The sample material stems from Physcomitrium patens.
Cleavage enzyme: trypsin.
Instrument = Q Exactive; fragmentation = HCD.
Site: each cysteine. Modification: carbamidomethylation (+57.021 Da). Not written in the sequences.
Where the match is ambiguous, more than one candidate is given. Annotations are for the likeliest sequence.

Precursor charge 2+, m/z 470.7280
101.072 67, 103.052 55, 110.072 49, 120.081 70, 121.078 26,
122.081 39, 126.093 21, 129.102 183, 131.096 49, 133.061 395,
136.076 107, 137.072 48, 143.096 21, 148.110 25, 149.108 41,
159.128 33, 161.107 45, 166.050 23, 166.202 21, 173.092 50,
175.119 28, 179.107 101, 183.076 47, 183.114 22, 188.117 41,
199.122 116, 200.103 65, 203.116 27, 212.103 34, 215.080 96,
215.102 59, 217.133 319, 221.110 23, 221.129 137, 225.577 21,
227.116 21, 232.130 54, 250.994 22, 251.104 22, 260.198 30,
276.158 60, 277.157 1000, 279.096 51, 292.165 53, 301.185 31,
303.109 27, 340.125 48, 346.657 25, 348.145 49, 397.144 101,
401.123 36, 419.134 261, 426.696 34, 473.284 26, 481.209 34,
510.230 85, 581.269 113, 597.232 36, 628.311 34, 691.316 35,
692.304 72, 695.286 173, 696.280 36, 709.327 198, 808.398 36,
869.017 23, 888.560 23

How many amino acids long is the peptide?
Residues: 9.

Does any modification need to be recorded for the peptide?
No reportable modification.

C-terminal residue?
Asparagine (N).

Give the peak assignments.
y(1) +N = 133.061 | y(2) +V = 232.130 | b(3) +DSH = 340.125 | b(4) +G = 397.144 | b(5) +I = 510.230 | b(6) +A = 581.269 | b(7) +Q = 709.327 | b(8) +V = 808.398 | y(2)-NH3 = 215.102 | b(7)-H2O = 691.316 | b(7)-NH3 = 692.304 | b(7)-NH3^2 = 346.657 | imm Q = 101.072 | imm H = 110.072

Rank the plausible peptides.
DSHGIAQVN - 0.99

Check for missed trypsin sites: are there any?
None.

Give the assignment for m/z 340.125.
m/z 340.125, ion b(3), the first 3 residues (DSH), charge 1+.